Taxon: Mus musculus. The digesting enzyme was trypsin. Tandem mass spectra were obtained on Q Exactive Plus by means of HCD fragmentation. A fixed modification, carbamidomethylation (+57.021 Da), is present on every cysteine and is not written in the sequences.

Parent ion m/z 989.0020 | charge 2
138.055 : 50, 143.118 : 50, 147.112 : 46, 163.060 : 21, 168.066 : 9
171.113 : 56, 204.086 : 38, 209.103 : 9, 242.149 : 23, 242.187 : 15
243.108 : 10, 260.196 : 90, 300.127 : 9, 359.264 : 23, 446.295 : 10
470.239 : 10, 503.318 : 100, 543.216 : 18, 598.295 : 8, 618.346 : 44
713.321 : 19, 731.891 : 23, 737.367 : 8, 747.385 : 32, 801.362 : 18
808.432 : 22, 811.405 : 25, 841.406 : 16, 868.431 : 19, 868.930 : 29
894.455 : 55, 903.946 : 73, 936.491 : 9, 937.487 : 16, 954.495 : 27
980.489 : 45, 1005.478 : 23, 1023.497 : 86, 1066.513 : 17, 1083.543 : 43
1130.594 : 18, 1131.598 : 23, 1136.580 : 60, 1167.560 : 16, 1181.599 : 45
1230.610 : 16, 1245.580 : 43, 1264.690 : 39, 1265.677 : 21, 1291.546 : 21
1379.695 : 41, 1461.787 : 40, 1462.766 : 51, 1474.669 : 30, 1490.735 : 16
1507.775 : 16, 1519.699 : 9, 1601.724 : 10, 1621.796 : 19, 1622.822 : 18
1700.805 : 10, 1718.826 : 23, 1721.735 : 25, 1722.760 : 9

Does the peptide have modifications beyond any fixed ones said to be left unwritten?
The answer is no.

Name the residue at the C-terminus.
Lysine (K)

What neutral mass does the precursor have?
1975.989 Da; that is (m/z − 1.00728) times 2.

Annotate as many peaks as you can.
143.118 is a2, 147.112 is y1, 171.113 is b2, 242.149 is b3, 242.187 is y2-H2O, 243.108 is int. NQ, 260.196 is y2, 300.127 is int. ANN, 359.264 is y3, 446.295 is y4, 470.239 is b5, 503.318 is y5, 598.295 is b6, 618.346 is y6, 713.321 is b7, 747.385 is y7, 801.362 is b15-NH3++, 811.405 is y14++, 841.406 is b8, 868.431 is y15++, 868.930 is y15++ 13C, 894.455 is y8, 903.946 is y16++, 936.491 is b9-H2O, 954.495 is b9, 980.489 is parent-NH3++, 1005.478 is y9-H2O, 1023.497 is y9, 1066.513 is b10-NH3, 1083.543 is b10, 1136.580 is y10, 1230.610 is b11, 1264.690 is y11, 1379.695 is y12, 1474.669 is b13, 1490.735 is y13-NH3, 1507.775 is y13, 1601.724 is b15-NH3, 1621.796 is y14, 1718.826 is y15-NH3

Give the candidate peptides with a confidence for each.
AVANNQDKLEFEDGSVLK - 0.99

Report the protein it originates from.
Ubiquitin carboxyl-terminal hydrolase isozyme L1 (Uchl1, Q9R0P9), residues 98 to 115.

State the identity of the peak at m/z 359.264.
Ion y3 is the peak at m/z 359.264: the last 3 residues (VLK), charge 1+.

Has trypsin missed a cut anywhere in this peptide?
1, located after K8.

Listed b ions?
b2, b3, b5, b6, b7, b8, b9, b10, b11 and b13.